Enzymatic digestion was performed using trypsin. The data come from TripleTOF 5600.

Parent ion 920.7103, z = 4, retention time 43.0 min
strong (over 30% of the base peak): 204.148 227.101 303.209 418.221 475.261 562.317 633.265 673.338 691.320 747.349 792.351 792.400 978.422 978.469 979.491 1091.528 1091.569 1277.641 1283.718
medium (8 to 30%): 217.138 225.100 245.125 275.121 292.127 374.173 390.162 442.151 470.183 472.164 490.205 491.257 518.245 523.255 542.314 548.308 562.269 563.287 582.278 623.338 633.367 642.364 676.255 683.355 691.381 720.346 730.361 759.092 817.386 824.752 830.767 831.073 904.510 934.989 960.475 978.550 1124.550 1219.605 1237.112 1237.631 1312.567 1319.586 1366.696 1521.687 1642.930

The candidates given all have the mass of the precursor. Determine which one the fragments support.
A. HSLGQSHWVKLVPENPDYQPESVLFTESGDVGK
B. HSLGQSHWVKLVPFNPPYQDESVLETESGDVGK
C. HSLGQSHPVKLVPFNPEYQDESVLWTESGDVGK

C; HSLGQSHPVKLVPFNPEYQDESVLWTESGDVGK. Matched ions (b and y): 11 for A, 12 for B and 19 for C.

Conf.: high
Assignments:
  225.100 b2
  227.101 int PE
  245.125 int PF
  292.127 int YQ
  303.209 y3
  374.173 b7^2
  390.162 int PEY
  418.221 y4
  475.261 y5
  523.255 b5
  562.269 y6
  623.338 b17^3
  633.367 b12-18^2
  642.364 b12^2
  673.338 y7-18
  691.320 y7
  720.346 b19^3
  747.349 b7
  792.351 y8
  830.767 b22^3
  960.475 y9-18
  978.469 y9
  1091.528 y10
  1237.112 b22-17^2
  1237.631 b22-17^2+i
  1277.641 y12
  1283.718 b12
  1521.687 y14